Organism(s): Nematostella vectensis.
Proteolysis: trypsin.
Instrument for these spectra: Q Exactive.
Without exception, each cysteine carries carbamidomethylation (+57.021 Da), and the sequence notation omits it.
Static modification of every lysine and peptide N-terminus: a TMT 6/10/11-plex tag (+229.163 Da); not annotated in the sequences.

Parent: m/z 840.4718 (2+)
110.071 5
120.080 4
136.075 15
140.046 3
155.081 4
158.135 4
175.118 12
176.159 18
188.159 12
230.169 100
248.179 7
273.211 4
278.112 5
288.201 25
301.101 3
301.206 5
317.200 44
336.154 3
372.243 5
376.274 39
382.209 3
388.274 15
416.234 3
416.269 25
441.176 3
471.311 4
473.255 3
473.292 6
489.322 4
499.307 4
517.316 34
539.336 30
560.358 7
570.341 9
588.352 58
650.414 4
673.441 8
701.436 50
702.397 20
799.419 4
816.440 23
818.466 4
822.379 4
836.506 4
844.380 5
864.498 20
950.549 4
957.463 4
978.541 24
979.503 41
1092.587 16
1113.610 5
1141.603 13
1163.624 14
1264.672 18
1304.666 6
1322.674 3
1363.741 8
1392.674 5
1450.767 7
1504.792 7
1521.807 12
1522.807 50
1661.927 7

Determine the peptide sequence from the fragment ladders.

For the precursor at m/z 840.4718 in charge state 2+, the neutral mass is 1678.929 Da.

y series, C-terminal end first, starting from the mass of water plus a proton (19.018):
y1 376.274: +357.256 = K(+229.16)
y2 539.336: +163.062 = Y
y3 702.397: +163.061 = Y
y4 816.440: +114.043 = N
y5 979.503: +163.063 = Y
y6 1092.587: +113.084 = L/I
y7 1163.624: +71.037 = A
y8 1264.672: +101.048 = T
y9 1363.741: +99.069 = V
Final y -> MH+: 316.20 = S with the terminal +229.16

b ions read from the N-terminal end; the starting point is a proton (1.007):
b1 317.200: +316.193 = S with the terminal +229.16
b2 416.269: +99.069 = V
b3 517.316: +101.047 = T
b4 588.352: +71.036 = A
b5 701.436: +113.084 = L/I
b6 864.498: +163.062 = Y
b7 978.541: +114.043 = N
b8 1141.603: +163.062 = Y
b9 1304.666: +163.063 = Y
Subtract the last b ion from the whole peptide (MH+, less water): 357.26 = K(+229.16)

Matched to SVTAIYNYYK, 1678.934 Da calc. Note that the steps do not separate L from I.

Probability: 99%
Identified fragments: 136.075 [immonium Y], 230.169 [tag ion], 278.112 [YN internal], 317.200 [b1], 376.274 [y1], 388.274 [a2], 416.269 [b2], 441.176 [YNY internal], 489.322 [a3], 499.307 [b3-H2O], 517.316 [b3], 539.336 [y2], 560.358 [a4], 570.341 [b4-H2O], 588.352 [b4], 673.441 [a5], 701.436 [b5], 702.397 [y3], 799.419 [y4-NH3], 816.440 [y4], 836.506 [a6], 864.498 [b6], 950.549 [a7], 978.541 [b7], 979.503 [y5], 1092.587 [y6], 1113.610 [a8], 1141.603 [b8], 1163.624 [y7], 1264.672 [y8], 1304.666 [b9], 1363.741 [y9]